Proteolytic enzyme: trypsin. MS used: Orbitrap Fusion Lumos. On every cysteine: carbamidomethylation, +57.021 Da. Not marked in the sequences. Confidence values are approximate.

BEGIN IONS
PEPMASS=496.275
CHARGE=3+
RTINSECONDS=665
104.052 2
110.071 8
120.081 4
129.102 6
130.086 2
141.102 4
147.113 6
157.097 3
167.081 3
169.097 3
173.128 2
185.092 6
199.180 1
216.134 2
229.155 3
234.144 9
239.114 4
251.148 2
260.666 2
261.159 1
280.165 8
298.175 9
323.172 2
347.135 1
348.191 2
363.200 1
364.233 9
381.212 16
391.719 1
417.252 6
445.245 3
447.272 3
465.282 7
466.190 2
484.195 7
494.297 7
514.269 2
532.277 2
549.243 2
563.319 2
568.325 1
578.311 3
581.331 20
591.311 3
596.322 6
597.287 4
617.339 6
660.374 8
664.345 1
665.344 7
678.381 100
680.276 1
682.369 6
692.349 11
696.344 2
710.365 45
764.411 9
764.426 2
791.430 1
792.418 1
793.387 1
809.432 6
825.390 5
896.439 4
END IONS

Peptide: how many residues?
Peptide length = 13 residues.

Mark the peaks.
| m/z | ion |
|---|---|
| 147.113 | y1+ +K |
| 234.144 | y2+ +S |
| 381.212 | y3+ +F |
| 494.297 | y4+ +L |
| 581.331 | y5+ +S |
| 678.381 | y6+ +P |
| 364.233 | b3+ +LLH |
| 465.282 | b4+ +T |
| 596.322 | b5+ +M |
| 710.365 | b6+ +N |
| 809.432 | b7+ +V |
| 129.102 | y1-H2O+ |
| 130.086 | y1-NH3+ |
| 216.134 | y2-H2O+ |
| 363.200 | y3-H2O+ |
| 563.319 | y5-H2O+ |
| 660.374 | y6-H2O+ |
| 447.272 | b4-H2O+ |
| 578.311 | b5-H2O+ |
| 692.349 | b6-H2O+ |
| 791.430 | b7-H2O+ |
| 199.180 | a2+ |
| 568.325 | a5+ |
| 682.369 | a6+ |
| 157.097 | internal PS-CO |
| 167.081 | internal PS-H2O |
| 185.092 | internal PS |
| 239.114 | internal HT |
| 251.148 | internal LH |
| 261.159 | internal LF |
| 280.165 | internal PSL-H2O |
| 298.175 | internal PSL |
| 348.191 | internal SLF |
| 445.245 | internal PSLF |
| 484.195 | internal HTMN |
| 532.277 | internal PSLFS |
| 104.052 | immonium M |
| 110.071 | immonium H |
| 120.081 | immonium F |

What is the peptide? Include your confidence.
LLHTMNVPSLFSK 99%